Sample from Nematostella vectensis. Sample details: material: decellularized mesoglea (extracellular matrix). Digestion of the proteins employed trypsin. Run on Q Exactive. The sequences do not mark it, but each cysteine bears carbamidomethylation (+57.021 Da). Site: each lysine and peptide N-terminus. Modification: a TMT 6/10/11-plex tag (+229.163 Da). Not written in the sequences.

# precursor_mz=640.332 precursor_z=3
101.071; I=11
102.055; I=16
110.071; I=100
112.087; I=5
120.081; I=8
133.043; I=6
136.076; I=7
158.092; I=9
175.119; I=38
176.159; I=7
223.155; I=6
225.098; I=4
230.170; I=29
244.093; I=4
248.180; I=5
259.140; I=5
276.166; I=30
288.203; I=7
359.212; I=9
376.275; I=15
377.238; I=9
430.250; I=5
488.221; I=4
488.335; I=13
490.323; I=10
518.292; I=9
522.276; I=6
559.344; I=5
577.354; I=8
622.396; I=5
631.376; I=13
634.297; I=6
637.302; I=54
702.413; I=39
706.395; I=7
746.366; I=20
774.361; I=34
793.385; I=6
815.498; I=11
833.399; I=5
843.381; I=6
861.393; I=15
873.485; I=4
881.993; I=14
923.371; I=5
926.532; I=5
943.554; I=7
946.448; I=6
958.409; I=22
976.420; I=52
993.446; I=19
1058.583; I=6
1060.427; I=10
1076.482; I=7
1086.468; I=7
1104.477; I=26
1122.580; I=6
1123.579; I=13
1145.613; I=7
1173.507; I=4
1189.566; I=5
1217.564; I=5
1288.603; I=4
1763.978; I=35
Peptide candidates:
* EYDHSDQIALLETR (confident)
Share of listed intensity explained: 72%
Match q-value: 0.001
Protein match: Tropomyosin 3 (Q0ZDL9)
Residues: 92-105
Organism: Nematostella vectensis
Neutral mass: 1917.974 Da
Fragment assignments: 110.071 -> imm. H | 637.302 -> b3+ | 976.420 -> b6+ | 702.413 -> y6+ | 175.119 -> y1+ | 774.361 -> b4+ | 276.166 -> y2+ | 230.170 -> whole tag | 1104.477 -> b7+ | 958.409 -> b6-H2O+ | 746.366 -> a4+ | 102.055 -> imm. E | 861.393 -> b5+ | 631.376 -> y5+ | 101.071 -> imm. Q | 815.498 -> y7+ | 518.292 -> y4+ | 359.212 -> b1+ | 158.092 -> y1-NH3+ | 943.554 -> y8+ | 1086.468 -> b7-H2O+ | 136.076 -> imm. Y | 1145.613 -> y10+ | 1076.482 -> a7+ | 522.276 -> b2+ | 1058.583 -> y9+ | 843.381 -> b5-H2O+ | 1189.566 -> a8+ | 926.532 -> y8-NH3+ | 1217.564 -> b8+ | 112.087 -> imm. R-NH3 | 259.140 -> y2-NH3+ | 833.399 -> a5+ | 1288.603 -> b9+ | 244.093 -> int. DQ | 225.098 -> int. HS